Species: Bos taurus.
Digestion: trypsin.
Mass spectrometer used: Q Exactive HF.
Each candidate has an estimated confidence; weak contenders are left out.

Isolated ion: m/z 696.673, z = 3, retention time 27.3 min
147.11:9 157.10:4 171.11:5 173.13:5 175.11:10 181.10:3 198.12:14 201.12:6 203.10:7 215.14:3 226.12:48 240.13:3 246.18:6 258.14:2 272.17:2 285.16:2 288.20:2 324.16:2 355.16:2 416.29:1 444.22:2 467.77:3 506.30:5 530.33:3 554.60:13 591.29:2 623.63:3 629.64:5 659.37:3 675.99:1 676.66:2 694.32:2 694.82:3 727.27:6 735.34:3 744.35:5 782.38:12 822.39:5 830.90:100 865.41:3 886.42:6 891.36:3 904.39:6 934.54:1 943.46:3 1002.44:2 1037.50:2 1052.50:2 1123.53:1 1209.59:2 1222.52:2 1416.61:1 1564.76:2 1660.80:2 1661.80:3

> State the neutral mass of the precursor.
That works out to 2086.997 Da: (m/z − 1.00728) × 3.

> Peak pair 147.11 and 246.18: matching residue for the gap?
Spacing 99.07 -> valine (V), residue mass 99.07.

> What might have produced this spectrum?
1) TTPQPPEQC[+57.0215]DFKENGLVK 99%

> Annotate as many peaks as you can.
147.11  y1+
171.11  internal-GL
175.11  a2+
198.12  internal-PQ-CO
203.10  b2+
226.12  internal-PQ
240.13  internal-KE-H2O
246.18  y2+
258.14  internal-KE
285.16  internal-NGL
324.16  internal-PPE
355.16  internal-PEQ
416.29  y4+
467.77  y8++
530.33  y5+
659.37  y6+
727.27  internal-PPEQC[+57.0215]D
782.38  y13++
822.39  y14-NH3++
830.90  y14++
886.42  y15-NH3++
934.54  y8+
943.46  y16++
1209.59  y10+
1660.80  y14+
1661.80  y14+ isotope